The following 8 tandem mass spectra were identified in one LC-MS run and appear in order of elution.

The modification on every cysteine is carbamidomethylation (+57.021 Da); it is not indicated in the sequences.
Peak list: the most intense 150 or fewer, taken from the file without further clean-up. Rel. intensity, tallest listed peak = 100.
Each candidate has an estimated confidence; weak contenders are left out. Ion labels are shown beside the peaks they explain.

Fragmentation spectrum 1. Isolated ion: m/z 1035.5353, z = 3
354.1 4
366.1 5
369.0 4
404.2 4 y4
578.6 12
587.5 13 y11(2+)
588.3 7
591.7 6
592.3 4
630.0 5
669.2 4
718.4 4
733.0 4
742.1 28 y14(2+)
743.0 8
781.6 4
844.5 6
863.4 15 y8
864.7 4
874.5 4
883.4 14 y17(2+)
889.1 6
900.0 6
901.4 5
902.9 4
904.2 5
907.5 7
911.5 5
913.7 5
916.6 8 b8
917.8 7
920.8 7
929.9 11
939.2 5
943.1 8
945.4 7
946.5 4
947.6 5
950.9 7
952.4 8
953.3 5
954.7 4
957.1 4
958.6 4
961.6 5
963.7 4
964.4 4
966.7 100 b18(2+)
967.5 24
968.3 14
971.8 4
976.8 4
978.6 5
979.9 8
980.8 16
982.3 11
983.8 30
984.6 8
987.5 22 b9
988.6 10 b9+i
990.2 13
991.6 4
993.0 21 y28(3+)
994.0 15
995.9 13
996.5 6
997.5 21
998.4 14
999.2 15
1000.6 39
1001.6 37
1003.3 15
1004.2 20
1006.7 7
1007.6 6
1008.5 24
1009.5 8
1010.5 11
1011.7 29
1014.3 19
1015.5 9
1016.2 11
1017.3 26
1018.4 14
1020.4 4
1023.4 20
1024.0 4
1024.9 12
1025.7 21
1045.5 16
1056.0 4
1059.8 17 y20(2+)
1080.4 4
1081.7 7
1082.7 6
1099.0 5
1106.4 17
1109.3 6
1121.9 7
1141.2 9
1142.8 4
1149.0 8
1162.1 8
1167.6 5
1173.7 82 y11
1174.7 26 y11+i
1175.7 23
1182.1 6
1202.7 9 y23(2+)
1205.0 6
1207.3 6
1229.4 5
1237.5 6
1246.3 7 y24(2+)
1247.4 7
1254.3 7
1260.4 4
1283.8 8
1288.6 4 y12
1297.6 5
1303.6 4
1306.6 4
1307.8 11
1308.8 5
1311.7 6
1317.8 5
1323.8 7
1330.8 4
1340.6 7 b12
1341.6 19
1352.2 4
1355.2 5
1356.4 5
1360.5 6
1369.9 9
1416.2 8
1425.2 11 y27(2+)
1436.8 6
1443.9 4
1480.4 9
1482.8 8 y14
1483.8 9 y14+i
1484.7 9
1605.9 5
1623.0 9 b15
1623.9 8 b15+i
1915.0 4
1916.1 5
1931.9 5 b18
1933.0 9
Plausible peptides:
- KQELDSSQAPQQPGKPPDPGRPPQHGLSK (90%)
Mods: none
Intensity explained: 28%

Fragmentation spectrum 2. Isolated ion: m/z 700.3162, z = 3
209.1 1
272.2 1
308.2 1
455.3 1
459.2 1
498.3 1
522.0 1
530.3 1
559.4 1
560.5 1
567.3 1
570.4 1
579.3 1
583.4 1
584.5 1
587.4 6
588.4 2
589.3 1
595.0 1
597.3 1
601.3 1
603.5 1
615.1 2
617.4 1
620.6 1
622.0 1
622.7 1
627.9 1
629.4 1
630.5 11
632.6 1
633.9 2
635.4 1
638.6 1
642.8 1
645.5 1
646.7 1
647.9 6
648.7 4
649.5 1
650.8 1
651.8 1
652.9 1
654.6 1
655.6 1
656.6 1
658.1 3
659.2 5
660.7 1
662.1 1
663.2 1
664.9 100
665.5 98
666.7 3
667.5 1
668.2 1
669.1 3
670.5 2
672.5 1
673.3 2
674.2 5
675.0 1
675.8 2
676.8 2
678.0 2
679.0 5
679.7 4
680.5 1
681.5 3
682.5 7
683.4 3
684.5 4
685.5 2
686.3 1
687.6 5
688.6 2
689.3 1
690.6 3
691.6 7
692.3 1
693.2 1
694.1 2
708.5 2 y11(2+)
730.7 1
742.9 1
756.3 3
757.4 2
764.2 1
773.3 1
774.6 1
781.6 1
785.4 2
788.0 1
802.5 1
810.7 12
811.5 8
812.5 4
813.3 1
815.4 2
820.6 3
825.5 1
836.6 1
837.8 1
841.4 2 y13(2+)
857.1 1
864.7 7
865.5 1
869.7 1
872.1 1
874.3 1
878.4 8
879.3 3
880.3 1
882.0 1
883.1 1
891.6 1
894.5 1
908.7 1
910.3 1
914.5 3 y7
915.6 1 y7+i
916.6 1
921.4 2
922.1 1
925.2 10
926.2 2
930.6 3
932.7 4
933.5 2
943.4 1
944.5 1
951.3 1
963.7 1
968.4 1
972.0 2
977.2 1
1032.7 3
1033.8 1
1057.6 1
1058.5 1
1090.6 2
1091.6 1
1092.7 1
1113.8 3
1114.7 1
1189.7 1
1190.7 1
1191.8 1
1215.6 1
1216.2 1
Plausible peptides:
- GVTCHEPLYKESCEAYR (90%)
Mods: only the fixed ones
Intensity explained: 2%

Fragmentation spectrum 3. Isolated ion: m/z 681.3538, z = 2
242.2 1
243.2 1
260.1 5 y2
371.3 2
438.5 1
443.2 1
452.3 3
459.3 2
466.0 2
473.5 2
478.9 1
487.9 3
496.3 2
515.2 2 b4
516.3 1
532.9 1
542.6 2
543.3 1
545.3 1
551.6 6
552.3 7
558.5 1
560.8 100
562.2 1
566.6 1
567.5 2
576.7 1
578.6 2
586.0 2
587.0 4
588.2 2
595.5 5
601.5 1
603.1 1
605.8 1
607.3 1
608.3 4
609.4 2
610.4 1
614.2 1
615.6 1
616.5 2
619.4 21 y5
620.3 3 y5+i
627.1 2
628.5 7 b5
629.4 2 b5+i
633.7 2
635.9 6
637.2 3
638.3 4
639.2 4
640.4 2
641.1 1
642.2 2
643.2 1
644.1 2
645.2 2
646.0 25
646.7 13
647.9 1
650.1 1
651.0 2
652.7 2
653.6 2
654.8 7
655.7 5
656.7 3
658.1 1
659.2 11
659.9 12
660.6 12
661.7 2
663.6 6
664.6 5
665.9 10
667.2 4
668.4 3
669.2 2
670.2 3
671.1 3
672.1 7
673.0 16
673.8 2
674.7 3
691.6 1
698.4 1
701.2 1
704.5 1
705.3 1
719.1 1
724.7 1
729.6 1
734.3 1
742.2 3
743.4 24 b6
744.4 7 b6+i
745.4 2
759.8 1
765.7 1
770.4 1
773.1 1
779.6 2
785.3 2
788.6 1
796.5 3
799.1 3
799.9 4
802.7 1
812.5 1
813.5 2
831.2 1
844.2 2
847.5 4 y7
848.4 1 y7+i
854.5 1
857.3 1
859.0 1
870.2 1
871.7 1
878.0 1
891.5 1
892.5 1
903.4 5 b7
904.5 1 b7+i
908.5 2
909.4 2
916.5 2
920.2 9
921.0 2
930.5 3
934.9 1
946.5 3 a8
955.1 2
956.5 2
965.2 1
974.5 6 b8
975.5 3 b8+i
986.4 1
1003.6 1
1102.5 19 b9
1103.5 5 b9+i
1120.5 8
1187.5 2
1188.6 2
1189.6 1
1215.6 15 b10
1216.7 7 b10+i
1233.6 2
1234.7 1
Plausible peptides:
- TAWRLDCAQLK (99%)
Mods: only the fixed ones
Intensity explained: 23%

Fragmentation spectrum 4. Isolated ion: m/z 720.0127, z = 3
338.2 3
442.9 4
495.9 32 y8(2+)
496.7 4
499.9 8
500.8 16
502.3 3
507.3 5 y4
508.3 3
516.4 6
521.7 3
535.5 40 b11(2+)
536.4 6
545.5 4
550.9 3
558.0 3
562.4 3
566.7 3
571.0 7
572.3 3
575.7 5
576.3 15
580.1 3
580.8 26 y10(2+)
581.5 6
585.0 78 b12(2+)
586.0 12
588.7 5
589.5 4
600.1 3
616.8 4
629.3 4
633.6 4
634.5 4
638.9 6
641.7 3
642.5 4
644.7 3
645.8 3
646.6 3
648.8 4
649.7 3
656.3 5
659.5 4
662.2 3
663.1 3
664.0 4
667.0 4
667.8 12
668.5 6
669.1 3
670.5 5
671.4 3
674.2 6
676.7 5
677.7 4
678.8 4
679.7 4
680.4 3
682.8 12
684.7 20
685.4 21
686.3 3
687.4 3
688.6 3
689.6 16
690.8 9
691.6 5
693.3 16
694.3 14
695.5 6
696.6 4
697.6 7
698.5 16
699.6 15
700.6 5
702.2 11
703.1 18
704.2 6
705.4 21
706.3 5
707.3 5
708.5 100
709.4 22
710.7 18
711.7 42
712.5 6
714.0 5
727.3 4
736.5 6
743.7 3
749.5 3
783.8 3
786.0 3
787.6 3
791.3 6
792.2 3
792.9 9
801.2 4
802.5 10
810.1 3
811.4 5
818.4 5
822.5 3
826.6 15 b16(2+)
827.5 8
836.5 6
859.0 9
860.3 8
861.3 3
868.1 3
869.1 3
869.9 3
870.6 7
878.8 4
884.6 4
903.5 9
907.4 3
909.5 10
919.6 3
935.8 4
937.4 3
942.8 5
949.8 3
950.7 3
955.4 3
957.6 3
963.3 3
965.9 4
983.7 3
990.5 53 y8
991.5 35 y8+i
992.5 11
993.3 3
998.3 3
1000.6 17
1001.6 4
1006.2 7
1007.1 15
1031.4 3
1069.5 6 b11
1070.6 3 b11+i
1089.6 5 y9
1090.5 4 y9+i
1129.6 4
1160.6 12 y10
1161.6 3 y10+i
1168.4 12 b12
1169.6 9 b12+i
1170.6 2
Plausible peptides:
- DRASPAAAEEAVPEWASCLK (95%)
Mods: only the fixed ones
Intensity explained: 26%

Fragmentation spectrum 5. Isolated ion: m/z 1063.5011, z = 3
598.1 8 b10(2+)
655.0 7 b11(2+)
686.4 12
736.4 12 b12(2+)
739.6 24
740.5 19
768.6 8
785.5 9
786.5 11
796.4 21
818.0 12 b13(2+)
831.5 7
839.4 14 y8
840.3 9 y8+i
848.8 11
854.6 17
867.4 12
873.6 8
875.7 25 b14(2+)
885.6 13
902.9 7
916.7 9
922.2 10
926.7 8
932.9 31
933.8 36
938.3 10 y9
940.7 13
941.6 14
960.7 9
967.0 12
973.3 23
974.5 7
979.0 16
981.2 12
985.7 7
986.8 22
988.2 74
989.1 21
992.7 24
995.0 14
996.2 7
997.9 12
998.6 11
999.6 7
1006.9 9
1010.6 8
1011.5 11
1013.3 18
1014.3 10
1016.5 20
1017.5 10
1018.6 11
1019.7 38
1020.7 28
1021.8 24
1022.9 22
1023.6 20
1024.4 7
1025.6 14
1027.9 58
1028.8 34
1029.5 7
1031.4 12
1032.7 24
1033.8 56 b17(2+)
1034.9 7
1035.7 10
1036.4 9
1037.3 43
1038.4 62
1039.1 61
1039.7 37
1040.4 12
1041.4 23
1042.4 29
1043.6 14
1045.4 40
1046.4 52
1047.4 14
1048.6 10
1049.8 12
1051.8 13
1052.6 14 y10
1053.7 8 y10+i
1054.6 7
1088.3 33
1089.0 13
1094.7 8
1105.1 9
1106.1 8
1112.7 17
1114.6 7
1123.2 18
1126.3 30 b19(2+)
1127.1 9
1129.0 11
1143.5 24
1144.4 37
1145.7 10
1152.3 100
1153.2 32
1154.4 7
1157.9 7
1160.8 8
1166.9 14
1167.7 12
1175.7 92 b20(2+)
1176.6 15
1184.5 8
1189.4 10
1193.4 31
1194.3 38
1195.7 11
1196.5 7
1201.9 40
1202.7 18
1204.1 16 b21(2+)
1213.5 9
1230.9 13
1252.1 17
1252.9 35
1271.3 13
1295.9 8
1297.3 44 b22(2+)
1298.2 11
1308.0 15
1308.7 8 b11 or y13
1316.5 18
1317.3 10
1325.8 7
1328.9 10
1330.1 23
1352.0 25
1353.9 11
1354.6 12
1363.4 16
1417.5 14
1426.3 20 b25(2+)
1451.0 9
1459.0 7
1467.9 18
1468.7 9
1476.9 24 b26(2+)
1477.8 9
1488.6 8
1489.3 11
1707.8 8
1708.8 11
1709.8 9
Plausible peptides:
- LHISPDRVYINYYDMNAANVGWNGSTFA (99%)
Mods: none
Intensity explained: 15%

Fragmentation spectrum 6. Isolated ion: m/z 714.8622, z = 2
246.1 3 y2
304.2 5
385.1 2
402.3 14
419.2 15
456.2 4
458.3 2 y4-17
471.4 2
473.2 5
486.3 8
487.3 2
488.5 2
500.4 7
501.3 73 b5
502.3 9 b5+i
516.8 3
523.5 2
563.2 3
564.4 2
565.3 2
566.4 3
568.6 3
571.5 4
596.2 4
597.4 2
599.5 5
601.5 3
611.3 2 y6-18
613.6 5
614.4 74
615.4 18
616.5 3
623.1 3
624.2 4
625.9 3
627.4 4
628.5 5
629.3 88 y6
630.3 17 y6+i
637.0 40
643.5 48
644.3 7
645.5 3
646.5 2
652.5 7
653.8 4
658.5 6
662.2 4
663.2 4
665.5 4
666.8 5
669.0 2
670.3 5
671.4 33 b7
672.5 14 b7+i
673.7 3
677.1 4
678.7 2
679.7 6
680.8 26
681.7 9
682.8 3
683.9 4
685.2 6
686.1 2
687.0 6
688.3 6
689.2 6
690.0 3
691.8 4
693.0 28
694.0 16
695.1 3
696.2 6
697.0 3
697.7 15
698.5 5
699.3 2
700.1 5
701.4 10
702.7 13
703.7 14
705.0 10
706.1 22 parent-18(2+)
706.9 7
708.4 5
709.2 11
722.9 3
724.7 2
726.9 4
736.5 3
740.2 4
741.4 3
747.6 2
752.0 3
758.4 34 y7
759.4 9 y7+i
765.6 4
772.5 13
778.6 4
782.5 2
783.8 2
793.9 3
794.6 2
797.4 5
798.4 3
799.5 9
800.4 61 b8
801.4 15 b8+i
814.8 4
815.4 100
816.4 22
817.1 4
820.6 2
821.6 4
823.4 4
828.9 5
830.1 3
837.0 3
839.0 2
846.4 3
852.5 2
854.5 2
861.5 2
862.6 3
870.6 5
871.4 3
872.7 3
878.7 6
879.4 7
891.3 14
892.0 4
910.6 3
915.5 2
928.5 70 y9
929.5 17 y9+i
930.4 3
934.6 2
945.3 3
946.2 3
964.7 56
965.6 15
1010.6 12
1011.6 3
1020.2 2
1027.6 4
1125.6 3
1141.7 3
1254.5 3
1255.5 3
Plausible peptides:
- AGSERVAEGPTQAR (95%)
Mods: none
Intensity explained: 32%

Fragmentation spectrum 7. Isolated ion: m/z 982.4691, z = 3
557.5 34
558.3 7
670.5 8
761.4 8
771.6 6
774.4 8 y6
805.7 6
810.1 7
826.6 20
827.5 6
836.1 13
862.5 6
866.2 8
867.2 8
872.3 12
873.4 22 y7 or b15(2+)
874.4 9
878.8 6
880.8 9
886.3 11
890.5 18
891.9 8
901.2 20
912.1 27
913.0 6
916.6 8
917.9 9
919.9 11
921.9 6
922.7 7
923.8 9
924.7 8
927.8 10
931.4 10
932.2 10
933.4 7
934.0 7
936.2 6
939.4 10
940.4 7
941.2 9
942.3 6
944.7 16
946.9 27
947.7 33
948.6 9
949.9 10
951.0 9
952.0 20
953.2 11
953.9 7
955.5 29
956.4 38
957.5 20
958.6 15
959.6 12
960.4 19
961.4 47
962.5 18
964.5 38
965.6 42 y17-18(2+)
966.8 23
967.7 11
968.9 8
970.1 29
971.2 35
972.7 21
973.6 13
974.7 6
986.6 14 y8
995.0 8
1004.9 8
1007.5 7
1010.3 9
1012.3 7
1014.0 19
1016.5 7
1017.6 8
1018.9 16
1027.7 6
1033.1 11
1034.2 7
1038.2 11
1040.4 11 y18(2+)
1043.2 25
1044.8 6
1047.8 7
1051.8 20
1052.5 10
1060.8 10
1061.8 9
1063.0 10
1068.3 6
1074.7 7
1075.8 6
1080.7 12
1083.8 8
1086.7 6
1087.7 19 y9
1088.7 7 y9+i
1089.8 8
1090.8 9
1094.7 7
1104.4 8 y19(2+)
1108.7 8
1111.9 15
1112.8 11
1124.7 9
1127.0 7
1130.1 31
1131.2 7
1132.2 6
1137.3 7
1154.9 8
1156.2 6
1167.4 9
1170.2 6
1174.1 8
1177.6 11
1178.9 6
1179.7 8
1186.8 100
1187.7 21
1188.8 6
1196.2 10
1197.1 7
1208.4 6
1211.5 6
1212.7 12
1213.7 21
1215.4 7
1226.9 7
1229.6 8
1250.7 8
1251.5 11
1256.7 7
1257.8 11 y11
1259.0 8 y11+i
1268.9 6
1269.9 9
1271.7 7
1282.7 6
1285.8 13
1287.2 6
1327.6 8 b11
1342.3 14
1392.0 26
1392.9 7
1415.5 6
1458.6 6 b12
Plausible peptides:
- MLSSCCKMTDIMTEGITIVEDINKR (90%)
Mods: only the fixed ones
Intensity explained: 9%

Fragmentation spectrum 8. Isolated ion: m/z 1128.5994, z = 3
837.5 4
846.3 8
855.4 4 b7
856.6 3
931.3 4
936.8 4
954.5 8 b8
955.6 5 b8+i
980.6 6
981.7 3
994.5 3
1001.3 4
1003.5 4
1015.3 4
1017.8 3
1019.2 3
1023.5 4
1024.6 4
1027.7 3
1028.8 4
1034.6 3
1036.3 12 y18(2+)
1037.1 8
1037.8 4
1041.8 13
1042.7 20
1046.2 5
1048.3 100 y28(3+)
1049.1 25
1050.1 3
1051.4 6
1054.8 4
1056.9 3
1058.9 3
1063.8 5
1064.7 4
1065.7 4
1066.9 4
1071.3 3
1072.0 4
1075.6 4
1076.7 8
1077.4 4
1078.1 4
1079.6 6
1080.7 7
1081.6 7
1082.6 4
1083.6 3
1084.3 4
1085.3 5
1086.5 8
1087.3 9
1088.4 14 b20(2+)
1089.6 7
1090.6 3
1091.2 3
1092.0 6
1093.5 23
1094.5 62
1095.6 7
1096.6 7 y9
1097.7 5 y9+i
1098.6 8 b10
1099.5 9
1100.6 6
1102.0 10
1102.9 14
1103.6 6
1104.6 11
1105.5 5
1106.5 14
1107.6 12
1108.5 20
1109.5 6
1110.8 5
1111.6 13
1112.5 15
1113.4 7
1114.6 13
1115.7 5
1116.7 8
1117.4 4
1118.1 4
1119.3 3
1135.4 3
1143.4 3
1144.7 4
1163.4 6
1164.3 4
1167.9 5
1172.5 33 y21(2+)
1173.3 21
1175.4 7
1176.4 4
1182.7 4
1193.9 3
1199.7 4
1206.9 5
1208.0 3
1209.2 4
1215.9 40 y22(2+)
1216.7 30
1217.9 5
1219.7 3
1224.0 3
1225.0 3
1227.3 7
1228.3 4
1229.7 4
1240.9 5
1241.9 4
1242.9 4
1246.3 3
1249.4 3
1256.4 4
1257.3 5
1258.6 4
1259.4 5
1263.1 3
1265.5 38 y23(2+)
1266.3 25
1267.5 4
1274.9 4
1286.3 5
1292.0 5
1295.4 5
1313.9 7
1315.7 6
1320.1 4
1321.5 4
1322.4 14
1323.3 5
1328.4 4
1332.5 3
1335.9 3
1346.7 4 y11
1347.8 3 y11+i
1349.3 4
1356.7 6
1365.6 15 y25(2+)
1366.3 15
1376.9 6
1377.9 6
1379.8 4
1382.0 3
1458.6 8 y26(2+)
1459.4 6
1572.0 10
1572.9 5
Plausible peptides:
- IEPEWSIVSGNTPIAVWGTHLDLIQNPQIR (99%)
Mods: none
Intensity explained: 25%

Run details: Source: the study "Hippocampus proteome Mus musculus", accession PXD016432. The sample comes from Mus musculus. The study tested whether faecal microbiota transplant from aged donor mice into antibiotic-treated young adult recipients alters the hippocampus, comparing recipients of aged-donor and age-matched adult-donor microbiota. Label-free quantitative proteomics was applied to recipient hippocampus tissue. Proteins were digested with trypsin. The instrument was Orbitrap Fusion ETD, and the fragmentation method was CID. Fragment masses are of low resolution, good to about 0.5 m/z.